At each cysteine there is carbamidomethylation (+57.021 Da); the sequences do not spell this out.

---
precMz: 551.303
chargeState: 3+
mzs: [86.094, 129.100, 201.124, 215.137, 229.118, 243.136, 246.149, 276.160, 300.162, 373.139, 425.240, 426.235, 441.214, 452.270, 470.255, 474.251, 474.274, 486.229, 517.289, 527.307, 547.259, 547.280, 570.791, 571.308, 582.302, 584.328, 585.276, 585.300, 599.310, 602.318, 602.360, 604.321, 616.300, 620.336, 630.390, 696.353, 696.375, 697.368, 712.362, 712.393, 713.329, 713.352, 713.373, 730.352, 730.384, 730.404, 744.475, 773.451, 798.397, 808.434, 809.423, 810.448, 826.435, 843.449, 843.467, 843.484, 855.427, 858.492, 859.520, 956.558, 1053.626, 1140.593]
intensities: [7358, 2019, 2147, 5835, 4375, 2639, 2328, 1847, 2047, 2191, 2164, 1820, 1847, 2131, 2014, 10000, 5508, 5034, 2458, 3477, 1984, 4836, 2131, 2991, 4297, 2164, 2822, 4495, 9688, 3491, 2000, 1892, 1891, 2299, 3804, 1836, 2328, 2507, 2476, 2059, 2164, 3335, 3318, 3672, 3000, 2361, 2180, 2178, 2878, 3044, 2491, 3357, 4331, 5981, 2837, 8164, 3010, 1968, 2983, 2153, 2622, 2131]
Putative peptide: LEENLPILQQPTEK, 0.99
Molecular formula: C73H122N18O25
Calculated mass: 1650.8829 Da
Intensity explained: 44%
Assignments:
474.251: y4
599.310: b5
86.094: immonium L/I
843.449: y7
215.137: a2
486.229: b4
229.118: y4-NH3++
826.435: y7-NH3
602.318: y5
527.307: y9++
713.352: y6-NH3
730.384: y6
585.276: y5-NH3
243.136: b2
1053.626: y9
712.362: y6-H2O
696.375: y12-H2O++
373.139: EEN internal
956.558: y8
470.255: y8-NH3++
276.160: y2
696.353: b6

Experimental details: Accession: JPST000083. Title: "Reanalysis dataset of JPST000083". The biological source of the sample is Homo sapiens. Conditions of this sample: strain: 414C2 induced pluripotent stem cell line; material: cells. The protease here was trypsin. The spectra were recorded on TripleTOF 5600.